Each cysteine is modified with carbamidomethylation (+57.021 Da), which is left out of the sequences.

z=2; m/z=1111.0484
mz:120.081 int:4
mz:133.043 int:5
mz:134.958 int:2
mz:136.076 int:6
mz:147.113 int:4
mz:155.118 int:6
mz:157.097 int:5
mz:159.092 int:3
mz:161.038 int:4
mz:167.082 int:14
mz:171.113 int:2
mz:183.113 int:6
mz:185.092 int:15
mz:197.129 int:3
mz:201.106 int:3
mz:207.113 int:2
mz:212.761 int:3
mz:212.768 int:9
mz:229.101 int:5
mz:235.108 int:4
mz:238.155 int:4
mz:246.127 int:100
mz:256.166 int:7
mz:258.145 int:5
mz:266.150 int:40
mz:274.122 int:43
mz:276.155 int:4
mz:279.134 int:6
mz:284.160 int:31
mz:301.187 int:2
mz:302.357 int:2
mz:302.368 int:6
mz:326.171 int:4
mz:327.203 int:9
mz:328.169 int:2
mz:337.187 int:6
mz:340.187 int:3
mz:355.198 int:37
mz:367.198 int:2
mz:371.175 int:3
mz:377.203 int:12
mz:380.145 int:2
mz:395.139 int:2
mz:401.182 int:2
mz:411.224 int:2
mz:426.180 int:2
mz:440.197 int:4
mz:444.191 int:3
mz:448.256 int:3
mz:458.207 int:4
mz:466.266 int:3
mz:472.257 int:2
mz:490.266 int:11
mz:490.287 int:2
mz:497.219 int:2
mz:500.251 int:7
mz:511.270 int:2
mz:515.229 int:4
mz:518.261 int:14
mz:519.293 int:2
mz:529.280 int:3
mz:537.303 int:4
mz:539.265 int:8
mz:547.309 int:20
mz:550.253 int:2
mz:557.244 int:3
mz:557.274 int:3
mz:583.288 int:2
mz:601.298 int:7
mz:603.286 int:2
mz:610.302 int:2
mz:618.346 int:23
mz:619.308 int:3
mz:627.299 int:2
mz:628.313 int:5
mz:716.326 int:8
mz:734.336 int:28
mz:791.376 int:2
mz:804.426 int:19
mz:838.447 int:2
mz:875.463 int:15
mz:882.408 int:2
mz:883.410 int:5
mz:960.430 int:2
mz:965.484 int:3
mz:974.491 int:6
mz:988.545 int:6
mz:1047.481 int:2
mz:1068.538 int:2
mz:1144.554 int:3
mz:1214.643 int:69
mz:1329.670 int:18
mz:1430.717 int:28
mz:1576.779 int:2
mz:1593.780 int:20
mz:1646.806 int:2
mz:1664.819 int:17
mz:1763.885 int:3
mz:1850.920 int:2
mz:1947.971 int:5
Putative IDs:
* CIPSVAYTDPELAWAGLTEK [almost certain, 99%]
PTMs: only the fixed ones
Formula: C100H153N23O32S
Calculated monoisotopic mass: 2220.0773 Da
Precursor error: +2.2 ppm
Bond coverage: 17 of 19
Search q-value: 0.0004
Taxon: Legionella pneumophila
Neutral mass: 2220.082 Da
Fragment annotation:
133.043  a(1)
136.076  imm Y
147.113  y(1)
157.097  int. PS-CO
159.092  imm W
167.082  int. PS-H2O
171.113  int. VA
185.092  int. PS
207.113  int. AY-CO
235.108  int. AY
246.127  a(2)
258.145  y(2)-H2O
266.150  int. PSV-H2O
274.122  b(2)
276.155  y(2)
284.160  int. PSV
340.187  int. PEL
355.198  int. PSVA
371.175  b(3)
377.203  y(3)
380.145  int. YTD
411.224  int. PELA
440.197  b(4)-H2O
458.207  b(4)
490.287  y(4)
500.251  int. ELAW
518.261  int. PSVAY
529.280  a(5)
539.265  b(5)-H2O
547.309  y(5)
557.274  b(5)
610.302  b(6)-H2O
618.346  y(6)
619.308  int. PSVAYT
628.313  b(6)
791.376  b(7)
804.426  y(7)
875.463  y(8)
965.484  y(18)-H2O^2+
974.491  y(18)^2+
988.545  y(9)
1214.643  y(11)
1329.670  y(12)
1430.717  y(13)
1593.780  y(14)
1646.806  y(15)-H2O
1664.819  y(15)
1763.885  y(16)
1850.920  y(17)
1947.971  y(18)

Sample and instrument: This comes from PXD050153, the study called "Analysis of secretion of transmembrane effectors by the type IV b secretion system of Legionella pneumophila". The biological material was derived from Legionella pneumophila. Proteins were cut into peptides with trypsin. The fragmentation method was HCD, and the measurements were made on Q Exactive.